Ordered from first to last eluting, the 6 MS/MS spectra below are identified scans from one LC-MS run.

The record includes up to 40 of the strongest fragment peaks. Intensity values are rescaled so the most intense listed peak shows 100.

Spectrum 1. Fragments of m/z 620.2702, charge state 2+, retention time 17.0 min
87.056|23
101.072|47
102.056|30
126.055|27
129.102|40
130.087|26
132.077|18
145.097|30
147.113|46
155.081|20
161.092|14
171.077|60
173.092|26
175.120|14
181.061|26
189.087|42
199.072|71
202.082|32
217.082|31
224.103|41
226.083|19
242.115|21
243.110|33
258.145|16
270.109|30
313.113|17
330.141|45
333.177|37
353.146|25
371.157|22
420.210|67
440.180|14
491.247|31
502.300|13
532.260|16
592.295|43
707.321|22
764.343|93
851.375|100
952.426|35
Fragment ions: 147.113 = y1, 333.177 = y3, 420.210 = y4, 491.247 = y5, 592.295 = y6, 707.321 = y7, 764.343 = y8, 851.375 = y9, 952.426 = y10, 217.082 = b2, 129.102 = y1-H2O, 130.087 = y1-NH3, 258.145 = y2-H2O, 199.072 = b2-H2O, 270.109 = b3-H2O, 371.157 = b4-H2O, 102.056 = a1, 189.087 = a2, 145.097 = int(AT-CO), 155.081 = int(AT-H2O), 173.092 = int(AT)
Best candidate: ESATSGDTASGEK (prob. 0.99)
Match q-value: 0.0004

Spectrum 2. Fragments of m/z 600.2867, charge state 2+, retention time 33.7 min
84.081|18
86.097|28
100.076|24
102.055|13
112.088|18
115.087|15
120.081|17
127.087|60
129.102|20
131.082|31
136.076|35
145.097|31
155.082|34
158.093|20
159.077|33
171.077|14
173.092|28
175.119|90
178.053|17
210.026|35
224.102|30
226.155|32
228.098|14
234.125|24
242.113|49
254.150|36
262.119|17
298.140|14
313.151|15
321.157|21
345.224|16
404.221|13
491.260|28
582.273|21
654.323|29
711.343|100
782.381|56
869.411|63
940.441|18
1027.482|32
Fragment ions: 175.119 = y1, 404.221 = y4, 491.260 = y5, 654.323 = y6, 711.343 = y7, 782.381 = y8, 869.411 = y9, 940.441 = y10, 1027.482 = y11, 173.092 = b2, 158.093 = y1-NH3, 155.082 = b2-H2O, 242.113 = b3-H2O, 313.151 = b4-H2O, 145.097 = a2, 131.082 = int(SA-CO), 159.077 = int(SA), 112.088 = immonium R-NH3, 136.076 = immonium Y
Best candidate: ATSASAGYSSAAR (prob. 0.99)
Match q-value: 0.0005

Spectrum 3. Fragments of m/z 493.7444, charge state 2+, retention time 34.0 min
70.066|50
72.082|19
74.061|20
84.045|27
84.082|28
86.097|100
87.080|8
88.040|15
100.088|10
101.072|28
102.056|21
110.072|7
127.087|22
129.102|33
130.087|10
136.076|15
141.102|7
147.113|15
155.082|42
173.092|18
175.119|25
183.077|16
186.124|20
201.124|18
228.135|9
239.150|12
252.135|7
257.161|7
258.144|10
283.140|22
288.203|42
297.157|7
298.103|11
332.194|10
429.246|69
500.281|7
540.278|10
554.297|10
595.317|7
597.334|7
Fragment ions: 147.113 = y1, 332.194 = y3, 429.246 = y4, 129.102 = y1-H2O, 130.087 = y1-NH3, 257.161 = y2-H2O, 258.144 = y2-NH3, 540.278 = y5-H2O, 183.077 = b2-H2O, 298.103 = b3-H2O, 102.056 = a1, 173.092 = a2, 127.087 = int(PG-CO), 155.082 = int(PG), 283.140 = int(PGQ), 70.066 = immonium P, 84.045 = immonium E-H2O, 84.082 = immonium K-NH3, 86.097 = immonium L/I, 88.040 = immonium D, 101.072 = immonium Q
Best candidate: EADLEPGQK (prob. 0.90)
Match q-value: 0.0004

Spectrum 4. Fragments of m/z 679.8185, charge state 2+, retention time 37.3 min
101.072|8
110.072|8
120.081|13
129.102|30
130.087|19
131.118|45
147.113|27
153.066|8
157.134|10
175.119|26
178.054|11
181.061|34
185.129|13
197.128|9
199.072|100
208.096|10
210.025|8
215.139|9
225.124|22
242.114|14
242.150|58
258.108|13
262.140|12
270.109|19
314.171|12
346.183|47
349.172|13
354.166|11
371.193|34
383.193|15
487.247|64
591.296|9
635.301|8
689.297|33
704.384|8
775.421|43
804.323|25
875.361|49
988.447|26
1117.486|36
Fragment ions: 175.119 = y1, 346.183 = y3, 689.297 = y6, 804.323 = y7, 875.361 = y8, 988.447 = y9, 1117.486 = y10, 242.150 = b2, 371.193 = b3, 225.124 = b2-NH3, 354.166 = b3-NH3, 314.171 = int(EIA), 101.072 = immonium Q
Best candidate: LQEIADNNDGNR (prob. 0.99)
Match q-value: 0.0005

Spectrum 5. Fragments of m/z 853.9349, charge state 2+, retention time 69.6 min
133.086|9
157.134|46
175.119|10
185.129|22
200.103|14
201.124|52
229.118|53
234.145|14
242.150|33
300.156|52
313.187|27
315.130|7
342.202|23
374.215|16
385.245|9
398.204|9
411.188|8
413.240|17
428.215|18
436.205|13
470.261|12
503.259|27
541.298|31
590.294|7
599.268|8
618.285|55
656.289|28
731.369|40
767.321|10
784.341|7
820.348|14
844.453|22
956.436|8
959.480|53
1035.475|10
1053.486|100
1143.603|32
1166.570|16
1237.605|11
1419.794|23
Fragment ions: 234.145 = y2, 436.205 = y4, 599.268 = y5, 656.289 = y6, 784.341 = y7, 956.436 = y9, 1053.486 = y10, 1166.570 = y11, 1237.605 = y12, 229.118 = b2, 342.202 = b3, 470.261 = b4, 541.298 = b5, 767.321 = y7-NH3, 1035.475 = y10-H2O, 731.369 = y14-NH3++, 201.124 = a2, 157.134 = int(AL-CO), 185.129 = int(AL), 200.103 = int(QA), 242.150 = int(IQ), 313.187 = int(IQA), 398.204 = int(PTAQ), 618.285 = int(PTAQGY)
Best candidate: DIIQALPTAQGYSDSK (prob. 0.99)
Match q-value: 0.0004

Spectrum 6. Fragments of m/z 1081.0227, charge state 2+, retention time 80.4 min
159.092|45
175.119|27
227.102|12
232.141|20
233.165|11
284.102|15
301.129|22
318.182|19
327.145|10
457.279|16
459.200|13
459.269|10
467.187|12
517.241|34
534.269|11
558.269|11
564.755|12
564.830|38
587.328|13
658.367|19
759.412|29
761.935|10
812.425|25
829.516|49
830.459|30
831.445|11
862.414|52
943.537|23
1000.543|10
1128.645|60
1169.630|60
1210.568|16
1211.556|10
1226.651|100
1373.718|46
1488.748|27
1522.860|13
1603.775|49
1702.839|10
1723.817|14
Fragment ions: 175.119 = y1, 232.141 = y2, 459.269 = y4, 587.328 = y5, 658.367 = y6, 759.412 = y7, 943.537 = y9, 1169.630 = y11, 1226.651 = y12, 1373.718 = y13, 1488.748 = y14, 1603.775 = y15, 1702.839 = y16, 459.200 = b4, 558.269 = b5, 327.145 = b3-H2O, 227.102 = int(PE), 301.129 = int(WN), 159.092 = immonium W
Best candidate: ASWNVDDFGPELATAQQVGR (prob. 0.99)
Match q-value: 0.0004

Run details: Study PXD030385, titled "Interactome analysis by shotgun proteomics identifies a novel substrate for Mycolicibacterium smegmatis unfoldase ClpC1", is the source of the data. The sample was taken from Mycolicibacterium smegmatis MC2 155. The sample: strain: MC2155; treatment: anti-FLAG co-immunoprecipitation. The proteins had been digested by trypsin. The instrument in this experiment was Q Exactive.